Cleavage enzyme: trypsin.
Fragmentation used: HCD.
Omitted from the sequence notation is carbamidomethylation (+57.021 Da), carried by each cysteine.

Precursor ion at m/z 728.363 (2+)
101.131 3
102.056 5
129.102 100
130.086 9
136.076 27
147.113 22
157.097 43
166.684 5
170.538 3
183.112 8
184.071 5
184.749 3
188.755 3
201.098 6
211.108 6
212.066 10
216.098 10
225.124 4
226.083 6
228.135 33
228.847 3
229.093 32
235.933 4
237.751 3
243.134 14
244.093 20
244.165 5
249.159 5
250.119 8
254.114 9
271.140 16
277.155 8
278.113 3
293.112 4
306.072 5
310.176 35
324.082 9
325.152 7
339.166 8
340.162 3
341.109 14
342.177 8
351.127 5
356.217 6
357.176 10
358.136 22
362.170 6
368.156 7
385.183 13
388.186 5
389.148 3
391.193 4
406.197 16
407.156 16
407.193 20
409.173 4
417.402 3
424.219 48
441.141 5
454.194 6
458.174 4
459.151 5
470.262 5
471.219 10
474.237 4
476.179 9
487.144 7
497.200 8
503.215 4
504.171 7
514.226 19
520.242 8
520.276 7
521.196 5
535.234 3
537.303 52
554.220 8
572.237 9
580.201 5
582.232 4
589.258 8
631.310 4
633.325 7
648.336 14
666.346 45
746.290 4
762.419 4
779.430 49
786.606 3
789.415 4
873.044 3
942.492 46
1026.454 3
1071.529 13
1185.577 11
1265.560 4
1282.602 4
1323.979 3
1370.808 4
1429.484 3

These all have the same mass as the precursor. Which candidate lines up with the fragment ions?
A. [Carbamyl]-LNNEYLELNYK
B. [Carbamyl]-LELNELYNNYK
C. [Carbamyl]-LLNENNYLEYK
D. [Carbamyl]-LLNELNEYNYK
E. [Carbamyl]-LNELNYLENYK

Pick A, [Carbamyl]-LNNEYLELNYK. b and y ions matched in the spectrum: 13 for A, 4 for B, 3 for C, 4 for D and 7 for E.

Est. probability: 0.99
Ions assigned: 102.056: imm. E, 129.102: a1, 130.086: y1-NH3, 136.076: imm. Y, 147.113: y1, 157.097: b1, 201.098: internal NN-CO, 216.098: internal NE-CO, 225.124: internal LE-H2O, 226.083: internal NE-H2O, 228.135: internal LN, 229.093: internal NN, 243.134: internal LE, 244.093: internal NE, 249.159: internal YL-CO, 250.119: internal NY-CO, 254.114: b2-NH3, 271.140: b2, 277.155: internal YL, 278.113: internal NY, 293.112: internal EY, 310.176: y2, 339.166: internal ELN-H2O, 356.217: internal LEL, 357.176: internal ELN, 358.136: internal NNE, 368.156: b3-NH3, 385.183: b3, 388.186: internal EYL-H2O, 389.148: internal NEY-H2O, 406.197: internal EYL, 407.156: internal NEY, 407.193: y3-NH3, 424.219: y3, 470.262: internal LELN, 497.200: b4-NH3, 514.226: b4, 520.242: internal NEYL, 520.276: y4-NH3, 521.196: internal NNEY, 537.303: y4, 648.336: y5-H2O, 666.346: y5, 779.430: y6, 942.492: y7, 1071.529: y8, 1185.577: y9, 1282.602: y10-NH3